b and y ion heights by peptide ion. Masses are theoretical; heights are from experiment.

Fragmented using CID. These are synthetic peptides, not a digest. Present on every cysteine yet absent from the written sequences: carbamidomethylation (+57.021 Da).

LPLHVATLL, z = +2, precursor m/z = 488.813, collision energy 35
(211.144; 3) <b(2)>
(245.186; 21) <y(2)>
(324.228; 2) <b(3)>
(346.234; 4) <y(3)>
(366.724; 19) <b(7)^2>
(417.271; 6) <y(4)>
(423.266; 100) <b(8)^2>
(432.271; 14) <y(8)^2>
(461.287; 5) <b(4)>
(516.339; 2) <y(5)>
(560.355; 10) <b(5)>
(631.393; 13) <b(6)>
(653.398; 1) <y(6)>
(732.440; 41) <b(7)>
(766.482; 3) <y(7)>
(845.524; 35) <b(8)>
(863.535; 5) <y(8)>

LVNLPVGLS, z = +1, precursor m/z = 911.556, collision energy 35
(327.203; 2) <b(3)>
(440.287; 5) <b(4)>
(472.277; 66) <y(5)>
(537.340; 4) <b(5)>
(585.361; 10) <y(6)>
(636.408; 14) <b(6)>
(693.429; 17) <b(7)>
(699.404; 7) <y(7)>
(806.513; 100) <b(8)>

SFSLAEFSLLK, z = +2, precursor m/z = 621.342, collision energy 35
(235.108; 22) <b(2)>
(260.197; 6) <y(2)>
(304.194; 11) <y(5)^2>
(322.140; 11) <b(3)>
(373.281; 11) <y(3)>
(435.224; 8) <b(4)>
(460.313; 25) <y(4)>
(504.292; 11) <y(9)^2>
(506.261; 14) <b(5)>
(577.826; 3) <y(10)^2>
(607.381; 25) <y(5)>
(635.304; 7) <b(6)>
(736.424; 52) <y(6)>
(782.372; 10) <b(7)>
(807.461; 79) <y(7)>
(869.404; 6) <b(8)>
(920.545; 19) <y(8)>
(982.488; 7) <b(9)>
(1007.577; 100) <y(9)>
(1095.572; 15) <b(10)>

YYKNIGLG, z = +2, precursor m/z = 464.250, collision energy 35
(189.123; 7) <y(2)>
(246.145; 3) <y(3)>
(327.134; 35) <b(2)>
(359.229; 2) <y(4)>
(370.192; 5) <b(6)^2>
(382.719; 1) <y(7)^2>
(426.734; 52) <b(7)^2>
(455.229; 14) <b(3)>
(473.272; 1) <y(5)>
(569.272; 2) <b(4)>
(601.367; 100) <y(6)>
(682.356; 9) <b(5)>
(739.377; 22) <b(6)>
(764.430; 9) <y(7)>

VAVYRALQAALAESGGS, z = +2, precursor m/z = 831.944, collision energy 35
(307.125; 15) <y(4)>
(433.245; 2) <b(4)>
(436.167; 14) <y(5)>
(451.266; 1) <b(8)^2>
(486.785; 5) <b(9)^2>
(507.205; 34) <y(6)>
(522.303; 8) <b(10)^2>
(578.846; 14) <b(11)^2>
(589.346; 15) <b(5)>
(614.364; 28) <b(12)^2>
(615.826; 5) <y(13)^2>
(620.289; 38) <y(7)>
(660.383; 11) <b(6)>
(678.885; 34) <b(13)^2>
(691.326; 63) <y(8)>
(697.357; 20) <y(14)^2>
(722.401; 39) <b(14)^2>
(746.891; 17) <y(15)^2>
(750.912; 48) <b(15)^2>
(762.363; 43) <y(9)>
(773.467; 59) <b(7)>
(779.423; 55) <b(16)^2>
(782.410; 39) <y(16)^2>
(890.421; 22) <y(10)>
(901.525; 47) <b(8)>
(972.562; 34) <b(9)>
(1003.505; 20) <y(11)>
(1043.600; 94) <b(10)>
(1074.543; 11) <y(12)>
(1156.684; 100) <b(11)>
(1227.721; 64) <b(12)>
(1230.644; 7) <y(13)>
(1356.763; 52) <b(13)>
(1393.707; 3) <y(14)>
(1443.795; 2) <b(14)>

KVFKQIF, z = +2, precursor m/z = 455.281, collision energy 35
(166.086; 37) <y(1)>
(228.171; 13) <b(2)>
(279.170; 21) <y(2)>
(341.700; 8) <y(5)^2>
(372.742; 100) <b(6)^2>
(375.239; 32) <b(3)>
(391.234; 3) <y(6)^2>
(407.229; 8) <y(3)>
(503.334; 26) <b(4)>
(535.324; 18) <y(4)>
(631.393; 18) <b(5)>
(682.392; 100) <y(5)>
(744.477; 45) <b(6)>
(781.461; 89) <y(6)>

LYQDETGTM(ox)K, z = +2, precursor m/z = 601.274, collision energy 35
(277.155; 27) <b(2)>
(294.148; 6) <y(2)>
(395.196; 9) <y(3)>
(405.213; 14) <b(3)>
(452.217; 29) <y(4)>
(463.200; 67) <y(8)^2>
(520.240; 16) <b(4)>
(544.732; 33) <y(9)^2>
(553.265; 27) <y(5)>
(649.283; 11) <b(5)>
(682.308; 20) <y(6)>
(750.330; 9) <b(6)>
(797.335; 71) <y(7)>
(807.352; 4) <b(7)>
(908.400; 26) <b(8)>
(925.393; 100) <y(8)>
(1055.435; 11) <b(9)>
(1088.456; 4) <y(9)>

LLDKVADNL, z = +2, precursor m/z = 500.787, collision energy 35
(227.175; 30) <b(2)>
(246.145; 6) <y(2)>
(342.202; 7) <b(3)>
(361.172; 16) <y(3)>
(432.209; 6) <y(4)>
(435.240; 16) <b(8)^2>
(444.245; 2) <y(8)^2>
(470.297; 7) <b(4)>
(531.277; 4) <y(5)>
(569.366; 10) <b(5)>
(640.403; 28) <b(6)>
(659.372; 6) <y(6)>
(755.430; 14) <b(7)>
(774.399; 100) <y(7)>
(869.473; 14) <b(8)>
(887.483; 6) <y(8)>

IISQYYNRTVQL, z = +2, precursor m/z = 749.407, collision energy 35
(260.160; 18) <y(2)>
(359.229; 6) <y(3)>
(442.266; 5) <b(4)>
(460.277; 6) <y(4)>
(519.772; 1) <b(8)^2>
(528.777; 4) <y(8)^2>
(570.296; 10) <b(9)^2>
(605.329; 8) <b(5)>
(616.378; 11) <y(5)>
(619.830; 25) <b(10)^2>
(636.323; 4) <y(10)^2>
(683.859; 83) <b(11)^2>
(692.865; 4) <y(11)^2>
(730.421; 18) <y(6)>
(768.393; 5) <b(6)>
(882.436; 5) <b(7)>
(893.484; 20) <y(7)>
(1038.537; 18) <b(8)>
(1056.547; 13) <y(8)>
(1139.584; 18) <b(9)>
(1238.653; 100) <b(10)>